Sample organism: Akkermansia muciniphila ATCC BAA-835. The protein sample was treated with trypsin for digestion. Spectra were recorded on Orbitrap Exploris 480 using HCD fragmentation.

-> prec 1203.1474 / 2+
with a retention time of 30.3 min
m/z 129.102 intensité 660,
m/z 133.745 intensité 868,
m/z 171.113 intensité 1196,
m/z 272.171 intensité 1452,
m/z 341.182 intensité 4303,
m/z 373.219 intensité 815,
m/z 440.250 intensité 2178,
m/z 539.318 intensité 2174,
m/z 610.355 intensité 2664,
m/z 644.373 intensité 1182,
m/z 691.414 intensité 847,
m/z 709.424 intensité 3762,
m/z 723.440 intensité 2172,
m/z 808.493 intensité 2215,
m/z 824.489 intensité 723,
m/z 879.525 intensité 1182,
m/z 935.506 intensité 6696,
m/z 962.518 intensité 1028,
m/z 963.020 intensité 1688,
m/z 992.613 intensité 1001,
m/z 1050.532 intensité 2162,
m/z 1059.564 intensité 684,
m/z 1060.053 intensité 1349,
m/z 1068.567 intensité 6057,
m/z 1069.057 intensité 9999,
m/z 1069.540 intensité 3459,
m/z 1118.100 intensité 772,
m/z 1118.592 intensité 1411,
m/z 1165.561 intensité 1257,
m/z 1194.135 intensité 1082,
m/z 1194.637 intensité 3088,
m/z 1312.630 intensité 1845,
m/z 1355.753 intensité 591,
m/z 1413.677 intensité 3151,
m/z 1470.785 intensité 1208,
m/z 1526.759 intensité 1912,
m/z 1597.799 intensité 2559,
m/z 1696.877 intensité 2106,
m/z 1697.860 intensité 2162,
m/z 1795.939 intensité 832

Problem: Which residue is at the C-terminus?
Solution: R (arginine).

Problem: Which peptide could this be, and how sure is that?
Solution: VAVPDKVVALTFDDGPHGTLTPR, 99%

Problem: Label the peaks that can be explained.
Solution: y2 +PR 272.171; y3 +T 373.219; y6 +GTL 644.373; y9 +GPH 935.506; y10 +D 1050.532; y11 +D 1165.561; y12 +F 1312.630; y13 +T 1413.677; y14 +L 1526.759; y15 +A 1597.799; y16 +V 1696.877; y17 +V 1795.939; y18^2 +K 962.518; y20^2 +PD 1068.567; y21^2 +V 1118.100; b2 +VA 171.113; b6 610.355; b7 +V 709.424; b8 +V 808.493; b9 +A 879.525; b10 +L 992.613; b13 +TFD 1355.753; b14 +D 1470.785; y20-17^2 1060.053; b7-18 691.414; p-18^2 1194.135; p-17^2 1194.637; int PDK 341.182; int VPDK 440.250; int PDKVV 539.318; y18^2+i 963.020; y21^2+i 1118.592

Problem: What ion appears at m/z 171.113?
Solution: The identity of the m/z 171.113 peak is b2: the first 2 residues (VA), charge 1+.

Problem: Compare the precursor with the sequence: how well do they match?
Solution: Taking 1203.1448 as the calculated m/z, the error equals +2.2 ppm.